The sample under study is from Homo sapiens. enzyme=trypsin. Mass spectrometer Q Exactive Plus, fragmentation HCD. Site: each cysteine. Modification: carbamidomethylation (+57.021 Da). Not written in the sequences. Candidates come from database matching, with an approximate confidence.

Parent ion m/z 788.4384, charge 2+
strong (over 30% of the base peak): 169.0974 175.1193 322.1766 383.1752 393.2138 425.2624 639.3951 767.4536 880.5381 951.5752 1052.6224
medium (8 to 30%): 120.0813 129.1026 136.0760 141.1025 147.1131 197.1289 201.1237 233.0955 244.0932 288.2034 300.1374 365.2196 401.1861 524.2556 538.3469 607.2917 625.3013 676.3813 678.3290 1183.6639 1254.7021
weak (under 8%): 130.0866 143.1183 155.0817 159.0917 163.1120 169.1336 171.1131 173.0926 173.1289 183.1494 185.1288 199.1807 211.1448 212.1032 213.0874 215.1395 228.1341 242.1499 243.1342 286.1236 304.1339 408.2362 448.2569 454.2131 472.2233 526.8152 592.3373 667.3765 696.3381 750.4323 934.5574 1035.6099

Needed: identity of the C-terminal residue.
It is arginine (R).

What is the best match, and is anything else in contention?
[Gln->pyro-Glu]-QLPAMTALQTLHLR - near certain, 99%

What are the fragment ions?
393.2138 [b4] | 322.1766 [b3] | 1052.6224 [y9] | 951.5752 [y8] | 880.5381 [y7] | 169.0974 [int(PA)] | 767.4536 [y6] | 175.1193 [y1] | 639.3951 [y5] | 425.2624 [y3] | 1183.6639 [y10] | 141.1025 [int(PA-CO)] | 607.2917 [b6-H2O] | 288.2034 [y2] | 401.1861 [int(PAMT)] | 678.3290 [b7-H2O] | 538.3469 [y4] | 676.3813 [y12++] | 365.2196 [a4] | 300.1374 [int(PAM)] | 1254.7021 [y11] | 625.3013 [b6] | 524.2556 [b5] | 197.1289 [a2] | 233.0955 [int(MT)] | 472.2233 [int(PAMTA)] | 667.3765 [y12-H2O++] | 750.4323 [y6-NH3] | 592.3373 [y10++] | 183.1494 [int(LP-CO)] | 185.1288 [int(AL)] | 242.1499 [int(LQ)] | 215.1395 [int(TL)] | 408.2362 [y3-NH3] | 211.1448 [int(LP)] | 526.8152 [y9++] | 286.1236 [int(AMT-H2O)] | 304.1339 [int(AMT)] | 173.0926 [int(TA)] | 155.0817 [int(TA-H2O)] | 696.3381 [b7] | 934.5574 [y8-NH3]

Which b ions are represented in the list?
b3, b4, b5, b6 and b7.

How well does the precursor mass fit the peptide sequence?
Calculation gives m/z 788.4374, hence an error of +1.2 ppm.

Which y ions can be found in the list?
y1, y2, y3, y4, y5, y6, y7, y8, y9, y10, y11 and y12.

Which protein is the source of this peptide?
Protein flightless-1 homolog (FLII, Q13045), residues 193 to 206.